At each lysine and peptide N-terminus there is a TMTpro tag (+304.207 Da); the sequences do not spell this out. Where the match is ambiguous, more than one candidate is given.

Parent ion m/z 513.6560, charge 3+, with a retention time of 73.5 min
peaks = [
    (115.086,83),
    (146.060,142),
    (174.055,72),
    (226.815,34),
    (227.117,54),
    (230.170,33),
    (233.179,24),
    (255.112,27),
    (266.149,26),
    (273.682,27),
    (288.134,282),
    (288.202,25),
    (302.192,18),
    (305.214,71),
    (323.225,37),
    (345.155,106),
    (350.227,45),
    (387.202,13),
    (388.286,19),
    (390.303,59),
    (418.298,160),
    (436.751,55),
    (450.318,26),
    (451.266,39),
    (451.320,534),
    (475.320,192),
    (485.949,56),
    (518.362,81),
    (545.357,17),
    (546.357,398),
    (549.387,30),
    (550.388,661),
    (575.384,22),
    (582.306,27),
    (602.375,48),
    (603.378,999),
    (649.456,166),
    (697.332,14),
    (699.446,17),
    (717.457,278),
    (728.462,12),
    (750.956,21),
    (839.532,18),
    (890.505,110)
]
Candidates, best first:
1) IGAGPW[+3.9949]VVK | good
PTMs: oxidation to kynurenine on W6
Chemical formula: C60[13C]14H121N13[15N]4O17
Monoisotopic mass: 1537.9477 Da
Precursor error: -1.0 ppm
Bond coverage: 8 of 8
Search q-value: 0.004
Residues whose order the peaks leave open: none
Annotated peaks: 603.378 = b(4), 550.388 = y(2), 451.320 = y(1), 546.357 = b(3), 288.134 = internal-PW[+3.9949], 475.320 = b(2), 649.456 = y(3), 418.298 = b(1), 890.505 = b(6), 345.155 = internal-GPW[+3.9949], 518.362 = a(3), 305.214 = tag ion, 390.303 = a(1), 575.384 = a(4), 839.532 = y(4), 387.202 = internal-PW[+3.9949]V

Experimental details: Digest: trypsin. Instrument: Orbitrap Fusion Lumos.